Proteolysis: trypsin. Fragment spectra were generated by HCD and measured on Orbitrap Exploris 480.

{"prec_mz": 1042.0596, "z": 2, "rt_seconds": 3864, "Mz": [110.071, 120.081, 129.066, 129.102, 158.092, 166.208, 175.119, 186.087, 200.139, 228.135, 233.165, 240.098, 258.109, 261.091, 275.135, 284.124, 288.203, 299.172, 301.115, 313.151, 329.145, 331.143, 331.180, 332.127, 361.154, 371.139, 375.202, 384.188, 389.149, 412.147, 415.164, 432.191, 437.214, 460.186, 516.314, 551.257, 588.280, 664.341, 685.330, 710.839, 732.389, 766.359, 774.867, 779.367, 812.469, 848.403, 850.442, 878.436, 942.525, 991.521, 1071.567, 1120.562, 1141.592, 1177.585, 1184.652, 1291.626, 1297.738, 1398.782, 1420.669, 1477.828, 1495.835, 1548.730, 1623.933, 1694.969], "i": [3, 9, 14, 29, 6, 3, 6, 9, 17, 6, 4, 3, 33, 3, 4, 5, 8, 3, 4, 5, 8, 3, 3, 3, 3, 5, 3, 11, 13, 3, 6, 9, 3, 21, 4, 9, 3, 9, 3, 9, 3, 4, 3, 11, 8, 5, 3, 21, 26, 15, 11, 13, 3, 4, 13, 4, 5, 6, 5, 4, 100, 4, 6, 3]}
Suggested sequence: GAEMAKPTLLEPISEVEIR (prob. 0.99)
Mods: none
Interpreted peaks: {"y13": 1495.835, "b3": 258.109, "y8": 942.525, "b5": 460.186, "internal AK": 200.139, "b2": 129.066, "y10": 1184.652, "b4": 389.149, "y9": 1071.567, "a5": 432.191, "y14++": 812.469, "y2": 288.203, "y1": 175.119, "y1-NH3": 158.092, "y12": 1398.782, "y14": 1623.933, "y11": 1297.738, "b4-H2O": 371.139, "y13-H2O": 1477.828, "y4": 516.314, "b11": 1141.592, "internal MAK": 331.180, "internal EM": 261.091, "internal AEM": 332.127, "b3-H2O": 240.098, "y6": 732.389, "b7": 685.330, "y15": 1694.969, "a4": 361.154, "b6": 588.280}